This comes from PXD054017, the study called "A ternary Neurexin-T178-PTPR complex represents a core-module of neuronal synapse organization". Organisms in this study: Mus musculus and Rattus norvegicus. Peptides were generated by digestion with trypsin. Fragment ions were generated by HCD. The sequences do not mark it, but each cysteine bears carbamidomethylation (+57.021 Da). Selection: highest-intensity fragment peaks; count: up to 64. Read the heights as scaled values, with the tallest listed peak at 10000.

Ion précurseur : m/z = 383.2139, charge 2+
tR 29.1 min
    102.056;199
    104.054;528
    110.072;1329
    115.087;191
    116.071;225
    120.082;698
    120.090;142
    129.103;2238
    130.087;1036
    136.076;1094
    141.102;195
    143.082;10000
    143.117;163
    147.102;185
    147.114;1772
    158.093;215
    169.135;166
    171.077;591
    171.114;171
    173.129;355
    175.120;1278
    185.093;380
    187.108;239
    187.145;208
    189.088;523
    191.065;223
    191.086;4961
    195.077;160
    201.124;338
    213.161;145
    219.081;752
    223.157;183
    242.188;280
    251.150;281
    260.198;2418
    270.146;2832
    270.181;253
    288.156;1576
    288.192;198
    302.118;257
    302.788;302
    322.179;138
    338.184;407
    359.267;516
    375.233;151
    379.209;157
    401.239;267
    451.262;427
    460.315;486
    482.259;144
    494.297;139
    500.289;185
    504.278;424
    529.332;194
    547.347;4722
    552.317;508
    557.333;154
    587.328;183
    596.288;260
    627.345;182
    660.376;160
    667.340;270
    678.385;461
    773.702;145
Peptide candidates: {"SMSTVIK": "about even", "SMSTVLK": "about even"}
Leucine and isoleucine cannot be told apart here.
Measured neutral mass: 764.413 Da
Explained peaks (best match): 191.086 -> a2, 547.347 -> y5, 270.146 -> int. STV-H2O, 260.198 -> y2, 129.103 -> y1-H2O, 147.114 -> y1, 288.156 -> int. STV, 130.087 -> y1-NH3, 219.081 -> b2, 104.054 -> immonium M, 359.267 -> y3, 460.315 -> y4, 678.385 -> y6, 242.188 -> y2-H2O, 401.239 -> int. STVI, 529.332 -> y5-H2O, 660.376 -> y6-H2O